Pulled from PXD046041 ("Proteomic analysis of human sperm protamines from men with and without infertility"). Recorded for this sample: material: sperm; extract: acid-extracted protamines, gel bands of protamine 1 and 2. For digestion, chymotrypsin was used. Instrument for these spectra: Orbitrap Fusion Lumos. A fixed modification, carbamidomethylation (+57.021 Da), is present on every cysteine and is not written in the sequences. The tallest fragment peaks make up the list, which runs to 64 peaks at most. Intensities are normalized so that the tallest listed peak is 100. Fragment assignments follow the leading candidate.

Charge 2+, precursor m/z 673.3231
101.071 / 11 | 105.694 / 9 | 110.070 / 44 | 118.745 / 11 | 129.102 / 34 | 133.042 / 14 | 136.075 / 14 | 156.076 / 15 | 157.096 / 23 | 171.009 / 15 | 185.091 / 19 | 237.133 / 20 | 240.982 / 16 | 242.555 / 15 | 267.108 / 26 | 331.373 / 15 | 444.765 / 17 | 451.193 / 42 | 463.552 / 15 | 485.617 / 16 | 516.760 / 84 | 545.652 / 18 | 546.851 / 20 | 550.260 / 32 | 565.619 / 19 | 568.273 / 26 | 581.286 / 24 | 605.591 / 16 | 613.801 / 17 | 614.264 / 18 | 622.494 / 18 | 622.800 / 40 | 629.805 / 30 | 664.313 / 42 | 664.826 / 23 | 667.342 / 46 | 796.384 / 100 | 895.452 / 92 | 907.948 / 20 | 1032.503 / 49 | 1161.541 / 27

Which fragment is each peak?
m/z 110.07: Imm-H
m/z 136.08: Imm-Y
m/z 157.10: a2
m/z 185.09: b2
m/z 237.13: int HV
m/z 267.11: int EH
m/z 451.19: b4
m/z 516.76: y8++
m/z 550.26: b5
m/z 568.27: y4
m/z 581.29: y9++
m/z 613.80: b10++
m/z 629.81: y10++
m/z 664.31: precursor-H2O++
m/z 667.34: y5
m/z 796.38: y6
m/z 895.45: y7
m/z 1032.50: y8
m/z 1161.54: y9

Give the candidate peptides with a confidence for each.
SPEHVEVYERT (confidence 99%)

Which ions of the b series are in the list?
b2, b4, b5 and b10.

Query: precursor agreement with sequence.
The calculated m/z is 673.3228, so the error is +0.5 ppm.

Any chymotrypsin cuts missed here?
Missed sites: 1, after Y8.